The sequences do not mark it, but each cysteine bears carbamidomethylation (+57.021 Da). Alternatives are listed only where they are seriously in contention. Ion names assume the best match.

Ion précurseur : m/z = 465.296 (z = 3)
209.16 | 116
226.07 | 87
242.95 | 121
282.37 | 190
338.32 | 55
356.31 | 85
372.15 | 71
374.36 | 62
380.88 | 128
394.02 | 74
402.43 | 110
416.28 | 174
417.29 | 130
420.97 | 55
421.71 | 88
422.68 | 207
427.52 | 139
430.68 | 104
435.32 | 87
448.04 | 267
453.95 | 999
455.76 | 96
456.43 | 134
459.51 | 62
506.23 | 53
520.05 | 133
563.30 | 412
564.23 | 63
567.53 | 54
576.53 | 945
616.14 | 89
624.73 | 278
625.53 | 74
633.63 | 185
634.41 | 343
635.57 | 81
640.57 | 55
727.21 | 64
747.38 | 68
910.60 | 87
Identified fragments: 226.07 (b2-NH3+) | 242.95 (b4++ or b2+) | 282.37 (y4++) | 338.32 (b3-H2O+) | 356.31 (b3+) | 374.36 (y6++) | 380.88 (b6++) | 416.28 (y3+) | 427.52 (y10+++) | 455.76 (y7++) | 459.51 (p-H2O+++) | 520.05 (y8++) | 563.30 (y4+) | 564.23 (y4+ iso1) | 567.53 (y9-H2O++) | 576.53 (y9++) | 624.73 (b10++) | 634.41 (y5+) | 635.57 (y5+ iso1) | 640.57 (y10++) | 747.38 (y6+) | 910.60 (y7+)
Rank 1: NKLKYLAFLRK, 0.99
Modified residues: none; Elemental formula: C67H112N18O14; Calculated mass: 1392.8605 Da; Intensity explained: 56%; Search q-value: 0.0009; From protein: Large ribosomal subunit protein uL13 (RPL13A, P40429); Protein positions: 50-60; Taxon: Homo sapiens; Order not fixed by the main ion series: L9-R10

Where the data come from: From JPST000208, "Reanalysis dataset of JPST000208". Source species: Homo sapiens. Peptides were produced with trypsin as the protease. MS/MS acquired on LTQ Orbitrap Velos. Fragments were measured at unit resolution, so match them within 0.5 m/z.